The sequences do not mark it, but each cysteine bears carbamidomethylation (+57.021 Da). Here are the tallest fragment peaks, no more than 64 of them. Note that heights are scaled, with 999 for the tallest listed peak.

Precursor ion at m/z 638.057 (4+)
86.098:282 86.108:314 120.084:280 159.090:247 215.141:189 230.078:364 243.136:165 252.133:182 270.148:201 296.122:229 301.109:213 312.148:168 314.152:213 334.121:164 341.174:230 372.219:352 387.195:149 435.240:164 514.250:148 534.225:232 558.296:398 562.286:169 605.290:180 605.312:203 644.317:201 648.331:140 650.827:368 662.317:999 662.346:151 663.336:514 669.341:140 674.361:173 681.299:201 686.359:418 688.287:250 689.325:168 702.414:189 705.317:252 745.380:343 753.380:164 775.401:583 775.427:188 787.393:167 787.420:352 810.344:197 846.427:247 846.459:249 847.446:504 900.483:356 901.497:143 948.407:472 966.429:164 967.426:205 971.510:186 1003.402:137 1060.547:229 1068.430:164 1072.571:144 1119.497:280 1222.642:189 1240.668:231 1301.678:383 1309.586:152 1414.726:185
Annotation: 86.098: imm. L/I, 159.090: imm. W, 372.219: y3, 387.195: b3, 534.225: b4, 558.296: y4, 669.341: y5-NH3, 681.299: b5, 686.359: y5, 787.420: y6, 810.344: b6, 900.483: y7, 971.510: y8, 1072.571: y9, 1222.642: y11-H2O, 1240.668: y11, 1309.586: b10
Peptide: SLWM[+15.9949]FEEQIEPATALTQWPQK
Probability: 99%
Modifications: oxidation on M4
Formula: C117H173N27O35S
Calculated mass: 2548.2308 Da
Intensity explained: 26%
Bond coverage: 12 of 20
Protein's organism: Helicobacter pylori
Neutral mass: 2548.199 Da
Order taken from the database: S1-W3, E7-E10, P11-A12, P19-K21

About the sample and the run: Sample details: organism: Helicobacter pylori. The sample was digested using trypsin.